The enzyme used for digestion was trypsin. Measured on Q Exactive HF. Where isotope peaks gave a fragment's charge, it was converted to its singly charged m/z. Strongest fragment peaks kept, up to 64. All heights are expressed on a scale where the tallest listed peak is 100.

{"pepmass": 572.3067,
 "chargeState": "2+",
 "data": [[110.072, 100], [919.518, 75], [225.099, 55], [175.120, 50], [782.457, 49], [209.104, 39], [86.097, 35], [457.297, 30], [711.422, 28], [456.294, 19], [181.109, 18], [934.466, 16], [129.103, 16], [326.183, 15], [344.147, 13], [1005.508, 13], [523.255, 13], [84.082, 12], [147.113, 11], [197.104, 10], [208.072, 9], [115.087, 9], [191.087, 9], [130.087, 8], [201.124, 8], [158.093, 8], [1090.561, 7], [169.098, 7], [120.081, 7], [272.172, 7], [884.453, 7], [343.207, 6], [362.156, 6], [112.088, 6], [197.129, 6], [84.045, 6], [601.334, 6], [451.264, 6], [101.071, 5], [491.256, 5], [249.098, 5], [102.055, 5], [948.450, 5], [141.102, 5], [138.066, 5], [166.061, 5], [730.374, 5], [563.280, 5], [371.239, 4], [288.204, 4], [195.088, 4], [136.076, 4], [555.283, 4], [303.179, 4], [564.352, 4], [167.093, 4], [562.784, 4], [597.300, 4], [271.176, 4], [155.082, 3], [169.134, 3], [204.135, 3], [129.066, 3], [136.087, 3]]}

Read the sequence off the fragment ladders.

Charge 2+ and m/z 572.3067 put the neutral mass of the precursor at 1142.599 Da.

The y-ion series, read from the C-terminus, with a start of 19.018 (water plus a proton):
y1 175.120: +156.102 = R
y2 288.204: +113.084 = L/I
y3 451.264: +163.060 = Y
y4 564.352: +113.088 = L/I
y5 711.422: +147.070 = F
y6 782.457: +71.035 = A
y7 919.518: +137.061 = H
How far from the last y ion to MH+? 224.09 = perhaps H + S (order unknown)

The b ions, taken from the N-terminus, build up from a proton (1.007):
b2 225.099: +224.092 = perhaps H + S (order unknown)
b3 362.156: +137.057 = H

Reading, N- to C-terminus: [224.092]HAFLYLR (unresolved stretches are given as masses). L = Leu or Ile.

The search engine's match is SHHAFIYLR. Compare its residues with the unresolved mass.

224.092 = SH (calculated 224.091)
Peptide mass: 1142.599 Da (calculated).

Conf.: 99%
Explained peaks:
86.097,L/I immonium
110.072,H immonium
112.088,R-NH3 immonium
120.081,F immonium
136.076,Y immonium
158.093,y1-NH3
175.120,y1
181.109,int. HA-CO
197.104,a2
209.104,int. HA
225.099,b2
271.176,y2-NH3
288.204,y2
344.147,b3-H2O
362.156,b3
451.264,y3
564.352,y4
711.422,y5
782.457,y6
919.518,y7